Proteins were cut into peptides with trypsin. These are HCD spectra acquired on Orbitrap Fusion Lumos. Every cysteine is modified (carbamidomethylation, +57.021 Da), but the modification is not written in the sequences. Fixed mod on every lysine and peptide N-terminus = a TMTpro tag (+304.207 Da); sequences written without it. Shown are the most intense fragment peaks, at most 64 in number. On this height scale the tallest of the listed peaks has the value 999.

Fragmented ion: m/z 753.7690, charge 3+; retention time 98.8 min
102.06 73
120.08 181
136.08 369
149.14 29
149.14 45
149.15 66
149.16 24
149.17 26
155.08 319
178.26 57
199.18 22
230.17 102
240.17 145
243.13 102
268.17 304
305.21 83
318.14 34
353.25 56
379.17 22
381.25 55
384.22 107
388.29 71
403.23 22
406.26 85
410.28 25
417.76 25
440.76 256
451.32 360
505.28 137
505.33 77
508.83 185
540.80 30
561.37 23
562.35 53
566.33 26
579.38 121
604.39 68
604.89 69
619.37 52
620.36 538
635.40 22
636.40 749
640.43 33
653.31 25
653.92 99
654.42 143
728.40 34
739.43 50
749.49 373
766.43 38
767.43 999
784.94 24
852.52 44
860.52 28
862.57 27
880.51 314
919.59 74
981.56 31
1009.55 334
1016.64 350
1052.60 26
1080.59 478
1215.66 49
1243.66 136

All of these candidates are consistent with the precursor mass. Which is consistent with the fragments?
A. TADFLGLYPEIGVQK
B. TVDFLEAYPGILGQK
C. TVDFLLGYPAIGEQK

(B)
Matched b and y ions by option: 4 for A, 16 for B and 7 for C.

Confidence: firm, 99%
Interpreted peaks: 102.06 -> imm E, 120.08 -> imm F, 136.08 -> imm Y, 155.08 -> int(PG), 243.13 -> int(LE), 268.17 -> int(PGI), 305.21 -> whole tag, 318.14 -> int(YPG), 381.25 -> int(PGIL), 406.26 -> b1, 451.32 -> y1, 505.33 -> b2, 508.83 -> y7++, 561.37 -> y2-H2O, 562.35 -> y2-NH3, 566.33 -> int(PGILGQ), 579.38 -> y2, 619.37 -> y3-NH3, 620.36 -> b3, 636.40 -> y3, 739.43 -> a4, 749.49 -> y4, 767.43 -> b4, 852.52 -> a5, 862.57 -> y5, 880.51 -> b5, 919.59 -> y6, 981.56 -> a6, 1009.55 -> b6, 1016.64 -> y7, 1052.60 -> a7, 1080.59 -> b7, 1215.66 -> a8, 1243.66 -> b8